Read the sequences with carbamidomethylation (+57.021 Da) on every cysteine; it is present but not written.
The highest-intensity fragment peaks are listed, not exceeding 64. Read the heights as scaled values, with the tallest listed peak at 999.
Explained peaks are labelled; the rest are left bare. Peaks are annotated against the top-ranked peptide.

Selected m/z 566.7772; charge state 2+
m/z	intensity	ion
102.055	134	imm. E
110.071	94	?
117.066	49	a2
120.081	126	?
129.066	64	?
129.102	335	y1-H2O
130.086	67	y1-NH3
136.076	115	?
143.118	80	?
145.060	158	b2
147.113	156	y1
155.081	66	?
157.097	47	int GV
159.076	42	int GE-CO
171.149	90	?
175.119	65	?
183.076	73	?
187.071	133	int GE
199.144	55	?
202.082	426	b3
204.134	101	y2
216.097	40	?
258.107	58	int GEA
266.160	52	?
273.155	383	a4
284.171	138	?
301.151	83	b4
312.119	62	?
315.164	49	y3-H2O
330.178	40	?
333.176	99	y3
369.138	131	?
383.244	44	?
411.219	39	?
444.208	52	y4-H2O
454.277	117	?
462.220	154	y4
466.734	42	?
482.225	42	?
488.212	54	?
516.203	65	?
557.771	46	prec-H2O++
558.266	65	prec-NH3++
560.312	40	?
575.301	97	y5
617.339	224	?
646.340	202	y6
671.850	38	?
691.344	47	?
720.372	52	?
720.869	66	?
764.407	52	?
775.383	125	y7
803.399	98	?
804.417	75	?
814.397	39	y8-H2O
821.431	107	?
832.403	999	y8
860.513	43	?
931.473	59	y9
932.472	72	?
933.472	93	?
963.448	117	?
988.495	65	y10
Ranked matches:
- SGGVGEAIEEGK [confident]
PTMs: none
Mass error: -0.8 ppm
Intensity explained: 60%
Cleavages seen: 10 of 11

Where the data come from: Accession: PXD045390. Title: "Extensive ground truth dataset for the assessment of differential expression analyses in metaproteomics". Protease for the digest: trypsin. These are HCD spectra acquired on Orbitrap Exploris 480.